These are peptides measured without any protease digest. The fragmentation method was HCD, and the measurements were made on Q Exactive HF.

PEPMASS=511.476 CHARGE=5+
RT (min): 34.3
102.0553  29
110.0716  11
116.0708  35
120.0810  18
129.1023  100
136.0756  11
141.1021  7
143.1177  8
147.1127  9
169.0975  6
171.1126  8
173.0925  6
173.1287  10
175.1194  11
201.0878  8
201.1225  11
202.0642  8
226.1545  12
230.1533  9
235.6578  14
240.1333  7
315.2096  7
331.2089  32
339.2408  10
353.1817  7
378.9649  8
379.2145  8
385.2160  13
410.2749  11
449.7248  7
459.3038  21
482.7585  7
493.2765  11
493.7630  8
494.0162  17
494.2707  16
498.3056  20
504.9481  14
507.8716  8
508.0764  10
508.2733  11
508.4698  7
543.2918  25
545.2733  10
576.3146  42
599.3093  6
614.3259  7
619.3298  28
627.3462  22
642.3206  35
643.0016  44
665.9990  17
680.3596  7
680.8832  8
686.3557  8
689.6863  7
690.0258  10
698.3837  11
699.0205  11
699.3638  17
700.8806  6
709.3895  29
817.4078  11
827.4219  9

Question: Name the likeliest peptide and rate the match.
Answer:
- VRELEAEVDAEQRRGADAVKGVR	high

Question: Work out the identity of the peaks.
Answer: [(643.0016, "y18(3+)"), (576.3146, "y16(3+)"), (642.3206, "b17(3+)"), (331.2089, "y3"), (102.0553, "imm. E"), (619.3298, "y17(3+)"), (543.2918, "y15(3+)"), (627.3462, "b5"), (459.3038, "y4"), (498.3056, "b4"), (120.0810, "b2-17(2+)"), (665.9990, "b18(3+)"), (504.9481, "y14(3+)"), (385.2160, "b3"), (508.2733, "p-17(5+)+i"), (698.3837, "b6"), (699.0205, "b19(3+)"), (175.1194, "y1"), (508.0764, "p-17(5+)"), (827.4219, "b7"), (230.1533, "y4(2+)"), (143.1177, "AV-28 internal"), (507.8716, "p-18(5+)"), (201.0878, "EA internal"), (171.1126, "AV internal"), (315.2096, "y6(2+)"), (508.4698, "p-17(5+)+2i"), (173.0925, "EA-28 internal")]